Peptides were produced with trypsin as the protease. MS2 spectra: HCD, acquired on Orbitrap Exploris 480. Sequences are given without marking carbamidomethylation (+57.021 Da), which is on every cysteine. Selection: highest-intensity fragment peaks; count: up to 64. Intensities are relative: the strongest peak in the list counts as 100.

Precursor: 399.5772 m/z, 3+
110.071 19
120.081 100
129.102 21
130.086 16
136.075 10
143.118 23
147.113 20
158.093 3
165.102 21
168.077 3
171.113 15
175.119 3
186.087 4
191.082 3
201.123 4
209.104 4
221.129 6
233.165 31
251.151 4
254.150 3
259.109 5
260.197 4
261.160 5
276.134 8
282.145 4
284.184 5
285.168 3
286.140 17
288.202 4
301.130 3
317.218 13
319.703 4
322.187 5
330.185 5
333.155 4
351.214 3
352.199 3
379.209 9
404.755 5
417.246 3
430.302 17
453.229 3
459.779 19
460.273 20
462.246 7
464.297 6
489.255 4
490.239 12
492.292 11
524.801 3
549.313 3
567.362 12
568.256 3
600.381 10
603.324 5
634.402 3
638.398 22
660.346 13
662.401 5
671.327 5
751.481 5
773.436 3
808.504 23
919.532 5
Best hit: LFQGIAHIGIK (confidence 99%)
Chemical formula: C57H93N15O13 | Neutral mass: 1195.710 Da
Assigned peaks:
110.071 19 immonium H
120.081 100 immonium F
129.102 21 y1-H2O
130.086 16 y1-NH3
136.075 10 ?
143.118 23 int GI-CO
147.113 20 y1
158.093 3 int QG-CO
165.102 21 ?
168.077 3 ?
171.113 15 int GI
175.119 3 ?
186.087 4 int QG
191.082 3 ?
201.123 4 ?
209.104 4 int AH
221.129 6 ?
233.165 31 a2
251.151 4 int HI
254.150 3 ?
259.109 5 ?
260.197 4 y2
261.160 5 b2
276.134 8 int FQ
282.145 4 ?
284.184 5 y5^2
285.168 3 ?
286.140 17 ?
288.202 4 ?
301.130 3 ?
317.218 13 y3
319.703 4 y6^2
322.187 5 int IAH
330.185 5 ?
333.155 4 int FQG
351.214 3 ?
352.199 3 ?
379.209 9 int GIAH
404.755 5 y8^2
417.246 3 ?
430.302 17 y4
453.229 3 ?
459.779 19 ?
460.273 20 y9-NH3^2
462.246 7 ?
464.297 6 ?
489.255 4 ?
490.239 12 ?
492.292 11 ?
524.801 3 ?
549.313 3 ?
567.362 12 y5
568.256 3 ?
600.381 10 ?
603.324 5 ?
634.402 3 ?
638.398 22 y6
660.346 13 ?
662.401 5 ?
671.327 5 ?
751.481 5 y7
773.436 3 ?
808.504 23 y8
919.532 5 ?